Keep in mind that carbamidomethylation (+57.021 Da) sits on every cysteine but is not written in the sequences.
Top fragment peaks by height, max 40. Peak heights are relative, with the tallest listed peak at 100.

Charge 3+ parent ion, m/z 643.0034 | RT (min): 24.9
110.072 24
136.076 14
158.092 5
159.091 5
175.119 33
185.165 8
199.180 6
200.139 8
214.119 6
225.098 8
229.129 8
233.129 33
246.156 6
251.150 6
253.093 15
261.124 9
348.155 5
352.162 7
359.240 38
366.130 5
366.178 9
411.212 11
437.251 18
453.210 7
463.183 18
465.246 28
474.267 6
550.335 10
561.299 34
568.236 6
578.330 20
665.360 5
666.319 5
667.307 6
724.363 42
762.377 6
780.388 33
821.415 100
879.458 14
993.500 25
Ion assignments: [(110.072, "imm H"), (136.076, "imm Y"), (158.092, "y1-NH3"), (175.119, "y1"), (185.165, "a2"), (214.119, "int. VN"), (225.098, "int. DH-CO"), (229.129, "y2-NH3"), (233.129, "b4²⁺"), (246.156, "y2"), (251.150, "int. HI"), (253.093, "int. DH"), (261.124, "int. PY"), (348.155, "int. PYS"), (352.162, "int. VDH"), (359.240, "y3"), (366.130, "int. YSD"), (366.178, "int. DHI"), (411.212, "y7²⁺"), (437.251, "a4"), (453.210, "int. DHIS"), (463.183, "int. PYSD"), (465.246, "b4"), (474.267, "y4"), (550.335, "a5"), (561.299, "y5"), (578.330, "b5"), (665.360, "b6"), (724.363, "y6"), (762.377, "b7-H2O"), (780.388, "b7"), (821.415, "y7"), (879.458, "b8"), (993.500, "b9")]
Likeliest peptide: IVDHISDVNLPYSDIAR (0.99)
Elemental formula: C85H135N23O28 | Precursor error: +1.9 ppm | Cleavages seen: 13 of 16 | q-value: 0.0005 | Neutral mass: 1925.988 Da | Order not shown by the fragments: I1-H4

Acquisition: The proteins underwent trypsin digestion. The instrument used was Q Exactive.